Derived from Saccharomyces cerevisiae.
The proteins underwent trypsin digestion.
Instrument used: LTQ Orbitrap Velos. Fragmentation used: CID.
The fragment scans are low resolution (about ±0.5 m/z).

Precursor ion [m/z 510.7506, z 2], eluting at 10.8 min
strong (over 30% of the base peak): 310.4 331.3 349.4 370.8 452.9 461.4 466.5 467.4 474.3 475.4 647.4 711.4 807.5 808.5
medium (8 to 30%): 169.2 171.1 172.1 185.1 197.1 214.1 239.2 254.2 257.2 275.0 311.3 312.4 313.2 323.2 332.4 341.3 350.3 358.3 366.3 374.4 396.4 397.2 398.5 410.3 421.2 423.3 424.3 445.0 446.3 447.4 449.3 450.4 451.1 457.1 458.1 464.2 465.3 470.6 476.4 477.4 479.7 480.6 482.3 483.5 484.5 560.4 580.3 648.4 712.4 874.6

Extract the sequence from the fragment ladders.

Precursor neutral mass is 1019.487 Da (m/z 510.7506, charge state 2+).

y series, C-terminal end first, starting from the mass of water plus a proton (19.018):
y2 310.4: +291.4 = perhaps C(+57.02) + M, or K/Q + Y (order unknown)
y3 423.3: +112.9 = L/I
y4 560.4: +137.1 = H
y5 647.4: +87.0 = S
y6 807.5: +160.1 = C(+57.02)
Last y ion to MH+: 213.0 = perhaps G + R, or N + V (order unknown)

Start at 1.007 (a proton) and follow the b series from the N-terminus:
b2 214.1: +213.1 = perhaps G + R, or N + V (order unknown)
b3 374.4: +160.3 = C(+57.02)
b? 711.4: +337.0 = an unread stretch
b? 874.6: +163.2 = Y
How far from the last b ion to MH+ minus water? 127.9 = K/Q

Together the steps give (213.1 Da)C(cam)SHLY(K/Q), with each open stretch written as its mass. Mass does not tell L from I, so L stands for either.

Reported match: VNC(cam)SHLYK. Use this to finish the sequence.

213.1 Da is VN, whose residues add up to 213.111.
The peptide's calculated mass is 1019.486 Da.

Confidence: high
Assignments: y2 (310.4), y3 (423.3), y4 (560.4), y5 (647.4), y6 (807.5), b2 (214.1), b3 (374.4), b6 (711.4), b7 (874.6), b2-NH3 (197.1), b5-H2O (580.3), b4 or y7(2+) (461.4), y5+i (648.4), b6+i (712.4), y6+i (808.5)